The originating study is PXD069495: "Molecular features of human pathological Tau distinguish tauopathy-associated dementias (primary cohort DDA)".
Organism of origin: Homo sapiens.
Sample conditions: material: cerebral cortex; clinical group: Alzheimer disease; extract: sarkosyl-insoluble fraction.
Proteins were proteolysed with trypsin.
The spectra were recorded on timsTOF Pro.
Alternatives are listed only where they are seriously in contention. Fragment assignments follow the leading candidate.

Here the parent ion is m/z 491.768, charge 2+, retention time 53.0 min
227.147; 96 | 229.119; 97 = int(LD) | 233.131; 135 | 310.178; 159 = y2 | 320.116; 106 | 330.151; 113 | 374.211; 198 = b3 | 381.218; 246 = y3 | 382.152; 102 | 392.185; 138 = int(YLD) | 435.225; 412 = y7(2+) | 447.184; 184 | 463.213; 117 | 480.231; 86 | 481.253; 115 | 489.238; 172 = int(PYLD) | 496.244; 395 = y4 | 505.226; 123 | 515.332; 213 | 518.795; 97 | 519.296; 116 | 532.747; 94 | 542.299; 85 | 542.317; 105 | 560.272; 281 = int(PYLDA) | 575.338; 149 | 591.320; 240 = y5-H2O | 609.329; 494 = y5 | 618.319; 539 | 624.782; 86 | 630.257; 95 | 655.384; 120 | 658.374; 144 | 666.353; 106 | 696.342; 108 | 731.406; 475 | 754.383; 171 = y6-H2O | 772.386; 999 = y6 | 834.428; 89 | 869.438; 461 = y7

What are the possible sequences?
IPYLDAYK (0.99)

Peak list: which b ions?
b3.

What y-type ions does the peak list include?
y2, y3, y4, y5, y6 and y7.

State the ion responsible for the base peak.
Peak m/z 772.386 -> y6: the last 6 residues (YLDAYK), charge 1+.

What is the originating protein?
Rho GTPase-activating protein 5 (ARHGAP5, Q13017), residues 256 to 263.